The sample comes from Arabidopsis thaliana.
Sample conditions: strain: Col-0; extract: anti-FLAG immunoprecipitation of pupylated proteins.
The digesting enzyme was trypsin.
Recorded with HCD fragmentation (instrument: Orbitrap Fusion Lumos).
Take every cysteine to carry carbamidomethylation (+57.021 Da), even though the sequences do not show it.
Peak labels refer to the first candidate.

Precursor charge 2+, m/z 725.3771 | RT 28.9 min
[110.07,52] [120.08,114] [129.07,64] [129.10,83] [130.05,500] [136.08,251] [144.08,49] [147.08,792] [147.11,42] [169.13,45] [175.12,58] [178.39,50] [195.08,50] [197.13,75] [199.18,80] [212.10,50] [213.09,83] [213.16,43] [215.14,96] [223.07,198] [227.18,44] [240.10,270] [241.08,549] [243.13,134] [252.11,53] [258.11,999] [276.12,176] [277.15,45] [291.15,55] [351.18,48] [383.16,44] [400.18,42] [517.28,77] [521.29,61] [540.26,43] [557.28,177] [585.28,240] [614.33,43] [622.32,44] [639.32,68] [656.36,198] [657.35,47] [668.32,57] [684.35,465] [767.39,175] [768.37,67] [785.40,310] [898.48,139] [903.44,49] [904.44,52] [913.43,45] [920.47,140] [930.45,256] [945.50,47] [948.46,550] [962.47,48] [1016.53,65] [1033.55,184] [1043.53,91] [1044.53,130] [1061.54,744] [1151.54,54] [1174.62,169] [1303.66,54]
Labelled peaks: 258.11: y2-H2O | 147.08: y1 | 1061.54: b9 | 948.46: b8 | 130.05: y1-NH3 | 684.35: b6 | 785.40: b7 | 930.45: b8-H2O | 136.08: Imm-Y | 585.28: b5 | 656.36: a6 | 1033.55: a9 | 557.28: a5 | 276.12: y2 | 767.39: b7-H2O | 1174.62: b10 | 920.47: a8 | 243.13: int IE | 1044.53: b9-NH3 | 215.14: int IE-CO | 1043.53: b9-H2O | 199.18: int LI-CO | 768.37: b7-NH3 | 129.07: y1-H2O | 1303.66: b11 | 252.11: int NH | 110.07: Imm-H | 351.18: int NHV | 277.15: int YL | 227.18: int LI
Best hit: YGLNHVTYLIEQ (confident, 99%)
Modifications: none; Molecular formula: C67H100N16O20; Calculated mass: 1448.7300 Da; Bond coverage: 7 of 11; Measured neutral mass: 1448.740 Da; Peptide ends: one end was not made by the enzyme; Residues whose order the peaks leave open: Y1-H5